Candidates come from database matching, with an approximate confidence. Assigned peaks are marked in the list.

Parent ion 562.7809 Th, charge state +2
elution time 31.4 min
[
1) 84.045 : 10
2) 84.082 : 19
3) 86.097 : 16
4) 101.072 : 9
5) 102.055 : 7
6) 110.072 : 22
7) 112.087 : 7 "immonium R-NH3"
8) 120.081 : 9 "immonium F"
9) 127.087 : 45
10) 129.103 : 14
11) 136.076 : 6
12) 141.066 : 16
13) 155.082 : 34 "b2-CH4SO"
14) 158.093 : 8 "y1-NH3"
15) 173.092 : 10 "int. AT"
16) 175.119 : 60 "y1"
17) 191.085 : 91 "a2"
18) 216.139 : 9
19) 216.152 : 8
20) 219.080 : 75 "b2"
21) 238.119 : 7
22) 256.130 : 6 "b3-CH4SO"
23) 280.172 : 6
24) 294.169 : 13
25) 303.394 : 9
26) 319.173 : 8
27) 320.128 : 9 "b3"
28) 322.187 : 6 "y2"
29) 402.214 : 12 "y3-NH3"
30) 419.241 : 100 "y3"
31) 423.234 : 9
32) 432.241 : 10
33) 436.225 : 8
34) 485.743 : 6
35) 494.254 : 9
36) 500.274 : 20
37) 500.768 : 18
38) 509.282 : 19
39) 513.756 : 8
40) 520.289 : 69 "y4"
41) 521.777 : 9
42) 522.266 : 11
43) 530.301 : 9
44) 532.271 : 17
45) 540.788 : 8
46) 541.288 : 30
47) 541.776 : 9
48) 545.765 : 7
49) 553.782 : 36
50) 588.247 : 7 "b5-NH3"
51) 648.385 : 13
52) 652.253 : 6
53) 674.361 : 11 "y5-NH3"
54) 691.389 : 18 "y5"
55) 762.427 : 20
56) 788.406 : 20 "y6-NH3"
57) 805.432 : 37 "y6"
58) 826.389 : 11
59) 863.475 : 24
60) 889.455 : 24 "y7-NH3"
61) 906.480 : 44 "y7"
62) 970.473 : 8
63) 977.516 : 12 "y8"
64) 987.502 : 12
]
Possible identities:
* M(+15.99)ATNK(+43.01)TPFR: 90%
PTMs: oxidation on M1 and carbamylation on K5
Chemical formula: C47H77N15O15S
Precursor mass error: +2.5 ppm
Explained intensity: 55%
Cleavages seen: 8 of 8
Residues whose order the peaks leave open: none

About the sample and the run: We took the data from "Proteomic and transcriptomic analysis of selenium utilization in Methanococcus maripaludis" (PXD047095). The sample derives from Methanococcus maripaludis. Conditions of this sample: strain: JJ (DSM 2067); genome: CP026606; material: cells; medium: McSe medium. Proteolysis: trypsin. Acquisition: HCD on Q Exactive.